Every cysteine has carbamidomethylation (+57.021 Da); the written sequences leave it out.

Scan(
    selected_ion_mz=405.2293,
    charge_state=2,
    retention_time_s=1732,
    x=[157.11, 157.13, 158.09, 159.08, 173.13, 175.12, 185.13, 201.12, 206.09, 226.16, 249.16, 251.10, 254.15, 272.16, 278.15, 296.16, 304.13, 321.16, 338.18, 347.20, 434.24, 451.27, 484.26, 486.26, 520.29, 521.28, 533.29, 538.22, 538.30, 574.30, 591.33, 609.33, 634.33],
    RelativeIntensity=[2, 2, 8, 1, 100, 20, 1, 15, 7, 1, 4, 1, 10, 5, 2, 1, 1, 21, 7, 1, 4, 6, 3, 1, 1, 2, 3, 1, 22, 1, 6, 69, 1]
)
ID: SLASLYR (confident, 98%)
Molecular formula: C36H60N10O11 | Explained intensity: 90% | Cleavages seen: 5 of 6 | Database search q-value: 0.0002 | Precursor neutral mass: 808.444 Da | Order not fixed by the main ion series: S1-L2
Identified fragments: 173.13 a2; 609.33 y5; 538.30 y4; 321.16 y2-NH3; 175.12 y1; 201.12 b2; 254.15 b3-H2O; 158.09 y1-NH3; 338.18 y2; 591.33 y5-H2O; 451.27 y3; 272.16 b3; 434.24 y3-NH3; 157.13 LA-CO internal; 157.11 y1-H2O; 159.08 AS internal; 520.29 y4-H2O; 185.13 LA internal

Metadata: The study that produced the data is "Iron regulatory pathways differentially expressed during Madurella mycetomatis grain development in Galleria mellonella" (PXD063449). The sample material stems from Madurella mycetomatis. The sample: strain: MM55; material: mycelia; treatment: iron limitation; time: 7 days; medium: iron-deplete yeast nitrogen base with glucose and glutamine, pH 6.5; extract: SDS lysate, FASP tryptic digest. Protease used: trypsin. These are HCD spectra acquired on Q Exactive.